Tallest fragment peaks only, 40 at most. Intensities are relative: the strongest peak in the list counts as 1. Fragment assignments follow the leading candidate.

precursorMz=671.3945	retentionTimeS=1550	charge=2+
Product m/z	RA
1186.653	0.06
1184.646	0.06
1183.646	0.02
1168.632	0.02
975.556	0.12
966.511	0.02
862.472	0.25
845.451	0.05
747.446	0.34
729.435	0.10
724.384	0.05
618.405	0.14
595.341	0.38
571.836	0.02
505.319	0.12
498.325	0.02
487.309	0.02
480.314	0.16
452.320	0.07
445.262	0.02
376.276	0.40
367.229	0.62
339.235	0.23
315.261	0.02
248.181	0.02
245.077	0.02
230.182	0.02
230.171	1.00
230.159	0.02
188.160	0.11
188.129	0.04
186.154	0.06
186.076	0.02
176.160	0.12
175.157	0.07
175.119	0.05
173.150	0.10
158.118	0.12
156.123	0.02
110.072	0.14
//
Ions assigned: {"376.276": "y1 +K(+229.16)", "618.405": "y3 +EI", "747.446": "y4 +E", "862.472": "y5 +D", "975.556": "y6 +L", "367.229": "b1 +(+229.16)-H", "480.314": "b2 +L", "595.341": "b3 +D", "724.384": "b4 +E", "966.511": "b6 +EI", "729.435": "y4-H2O", "845.451": "y5-NH3", "339.235": "a1", "452.320": "a2", "245.077": "DE internal", "110.072": "Imm-H", "230.171": "whole tag"}
Top candidate: (+229.16)-HLDEEIK(+229.16) - 55% or (+229.16)-HLDEIEK(+229.16) - 40%
Neutral mass: 1340.774 Da

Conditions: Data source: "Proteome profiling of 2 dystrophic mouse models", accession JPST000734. Taxonomy: Mus musculus. Conditions of this sample: strain: C57BL/6 background; material: tibialis anterior muscle; health: mixed: healthy and Duchenne muscular dystrophy models; time: 80 weeks of age; multiplexed genotypes: wild type, mdx, mdx52 (3 mice each); fraction: IEF fraction 58. enzyme=trypsin. Instrument and fragmentation method: Q Exactive, HCD.